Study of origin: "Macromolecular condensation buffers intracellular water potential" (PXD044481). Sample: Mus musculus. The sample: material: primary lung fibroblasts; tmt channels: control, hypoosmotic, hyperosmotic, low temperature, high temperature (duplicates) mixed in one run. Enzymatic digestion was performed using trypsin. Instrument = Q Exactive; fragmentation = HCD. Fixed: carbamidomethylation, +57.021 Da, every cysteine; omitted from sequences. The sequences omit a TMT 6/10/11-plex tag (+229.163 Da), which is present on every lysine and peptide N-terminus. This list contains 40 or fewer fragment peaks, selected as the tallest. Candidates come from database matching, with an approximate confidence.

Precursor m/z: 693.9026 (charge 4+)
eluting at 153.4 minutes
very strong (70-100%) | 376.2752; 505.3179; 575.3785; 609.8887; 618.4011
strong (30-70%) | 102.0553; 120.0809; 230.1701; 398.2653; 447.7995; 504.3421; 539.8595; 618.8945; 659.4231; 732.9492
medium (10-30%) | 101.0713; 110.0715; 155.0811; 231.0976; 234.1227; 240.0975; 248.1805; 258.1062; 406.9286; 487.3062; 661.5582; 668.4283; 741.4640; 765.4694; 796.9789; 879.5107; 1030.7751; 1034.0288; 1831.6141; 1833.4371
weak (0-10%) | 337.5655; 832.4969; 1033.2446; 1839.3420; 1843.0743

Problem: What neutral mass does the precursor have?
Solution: Applying (m/z − 1.00728) × 4 yields 2771.581 Da.

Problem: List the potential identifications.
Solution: KAHVLAASVEQATENFLEK [99%]

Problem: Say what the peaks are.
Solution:
imm. Q: 101.0713
imm. E: 102.0553
imm. H: 110.0715
imm. F: 120.0809
cleaved tag: 230.1701
TE internal: 231.0976
EQ-H2O internal: 240.0975
EQ internal: 258.1062
y1: 376.2752
b3++: 398.2653
b4++: 447.7995
y2-H2O: 487.3062
b5++: 504.3421
y2: 505.3179
b6++: 539.8595
b7++: 575.3785
b8-H2O++: 609.8887
y3: 618.4011
b8++: 618.8945
b9-H2O++: 659.4231
b9++: 668.4283
b10++: 732.9492
y4: 765.4694
b11++: 796.9789
b12++: 832.4969
y5: 879.5107

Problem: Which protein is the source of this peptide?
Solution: Catenin alpha-1 (Ctnna1, P26231), residues 57 to 75.

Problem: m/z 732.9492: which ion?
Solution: Identity of m/z 732.9492: b10++ - the first 10 residues (KAHVLAASVE), charge 2+.

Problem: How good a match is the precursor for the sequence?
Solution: Compared with the calculated m/z (693.9020), the error amounts to +0.8 ppm.